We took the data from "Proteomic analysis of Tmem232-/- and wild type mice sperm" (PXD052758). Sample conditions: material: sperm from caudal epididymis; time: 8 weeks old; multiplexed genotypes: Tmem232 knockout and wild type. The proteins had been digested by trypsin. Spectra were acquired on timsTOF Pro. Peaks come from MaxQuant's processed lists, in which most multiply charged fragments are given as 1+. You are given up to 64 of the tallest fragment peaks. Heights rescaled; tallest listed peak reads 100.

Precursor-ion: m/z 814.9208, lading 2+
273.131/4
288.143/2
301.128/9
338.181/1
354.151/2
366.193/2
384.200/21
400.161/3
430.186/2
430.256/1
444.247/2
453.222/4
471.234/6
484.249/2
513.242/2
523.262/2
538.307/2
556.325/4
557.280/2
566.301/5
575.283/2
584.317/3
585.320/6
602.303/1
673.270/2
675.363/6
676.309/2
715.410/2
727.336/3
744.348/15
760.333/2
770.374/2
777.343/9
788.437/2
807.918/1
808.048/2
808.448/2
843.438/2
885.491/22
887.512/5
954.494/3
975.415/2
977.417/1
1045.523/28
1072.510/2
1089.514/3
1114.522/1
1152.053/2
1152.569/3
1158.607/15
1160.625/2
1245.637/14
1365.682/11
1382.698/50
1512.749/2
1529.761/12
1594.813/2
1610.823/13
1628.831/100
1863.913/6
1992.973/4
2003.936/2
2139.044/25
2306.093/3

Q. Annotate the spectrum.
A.
mz,ion
788.437,y6
885.491,y7 +P
1045.523,y8 +C(+57.02)
523.262,y8^2+
1158.607,y9 +L
1245.637,y10 +S
1382.698,y11 +H
1529.761,y12 +F
384.200,b3 +VFH
471.234,b4 +S
584.317,b5 +L
744.348,b6 +C(+57.02)
1365.682,y11-NH3
1512.749,y12-NH3
366.193,b3-H2O
453.222,b4-H2O
566.301,b5-H2O
556.325,a5
1628.831,p
338.181,int HSL

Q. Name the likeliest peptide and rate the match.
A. VFHSLC(+57.02)PISWVQR
Confidence in the match: confident, 99%
Alternative assignments: none in contention

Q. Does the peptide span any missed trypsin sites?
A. None were missed.

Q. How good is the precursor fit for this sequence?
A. That is an error of -1.4 ppm, since the calculated m/z is 814.9219.

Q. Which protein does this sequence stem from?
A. Cytochrome c oxidase subunit 6B2 (Cox6b2, Q80ZN9), residues 62 to 74.